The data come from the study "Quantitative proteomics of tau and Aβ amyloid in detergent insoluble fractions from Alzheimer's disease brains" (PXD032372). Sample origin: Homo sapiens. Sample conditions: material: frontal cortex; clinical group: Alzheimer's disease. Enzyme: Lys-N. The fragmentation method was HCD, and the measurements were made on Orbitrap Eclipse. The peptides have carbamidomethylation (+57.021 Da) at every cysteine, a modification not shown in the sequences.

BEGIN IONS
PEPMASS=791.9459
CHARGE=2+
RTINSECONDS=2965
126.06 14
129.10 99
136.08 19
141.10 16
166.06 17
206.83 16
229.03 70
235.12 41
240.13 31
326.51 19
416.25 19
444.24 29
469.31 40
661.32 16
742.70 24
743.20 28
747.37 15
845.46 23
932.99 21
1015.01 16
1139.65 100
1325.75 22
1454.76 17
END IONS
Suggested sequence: KESVPEFPLSPPKK
Certainty: 0.90
Lower-ranked matches: n/a
Molecular formula: C74H119N17O21; Calculated monoisotopic mass: 1581.8766 Da; Intensity explained: 48%; Order not shown by the fragments: K1-E2, S3-V4, P5-S10, P11-K14
Fragment assignments: 129.10 y1-H2O, 240.13 b2-H2O, 416.25 a4, 444.24 b4, 469.31 y4, 1139.65 y10, 1325.75 y12